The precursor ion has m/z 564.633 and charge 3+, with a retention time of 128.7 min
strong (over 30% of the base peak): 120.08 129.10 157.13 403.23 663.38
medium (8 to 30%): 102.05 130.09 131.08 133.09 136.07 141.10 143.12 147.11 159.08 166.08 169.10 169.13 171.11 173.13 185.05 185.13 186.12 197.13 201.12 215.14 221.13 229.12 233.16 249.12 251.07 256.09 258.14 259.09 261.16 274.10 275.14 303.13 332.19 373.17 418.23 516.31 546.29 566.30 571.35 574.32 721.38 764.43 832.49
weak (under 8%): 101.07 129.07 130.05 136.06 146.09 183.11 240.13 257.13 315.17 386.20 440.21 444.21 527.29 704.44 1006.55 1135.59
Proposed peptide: AIDSAVEELTFIAGQK (prob. 0.99)
Molecular formula: C75H122N18O26 | Monoisotopic mass: 1690.8778 Da | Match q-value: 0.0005 | Source protein: Large ribosomal subunit protein uL5 (rplE, P12877) | Protein positions: 49-64 | Observed mass: 1690.877 Da
What each peak is: 120.08 [Imm-F], 129.10 [y1-H2O], 157.13 [a2], 403.23 [y4], 663.38 [y6], 764.43 [y7], 516.31 [y5], 102.05 [Imm-E], 332.19 [y3], 143.12 [int AV-CO], 256.09 [int DSA-H2O], 185.13 [b2], 201.12 [int ID-CO], 274.10 [int DSA], 147.11 [y1], 229.12 [int ID], 233.16 [int FI-CO], 130.09 [y1-NH3], 159.08 [int SA], 171.11 [int AV], 221.13 [int TF-CO], 249.12 [int TF], 197.13 [int LT-H2O], 258.14 [y2-NH3], 259.09 [int EE], 131.08 [int SA-CO], 373.17 [int DSAV], 215.14 [int LT], 261.16 [int FI], 101.07 [Imm-Q], 1006.55 [y9], 386.20 [y4-NH3], 315.17 [y3-NH3], 129.07 [int AG], 440.21 [b5-H2O], 1135.59 [y10]

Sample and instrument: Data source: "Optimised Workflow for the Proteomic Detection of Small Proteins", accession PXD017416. Origin (species): Bacillus subtilis subsp. subtilis str. 168. Conditions of this sample: strain: 168 trp+; material: cells (intracellular proteins); extract: Lys-C digest; method: Q Exactive, HCD. Fragmentation by HCD.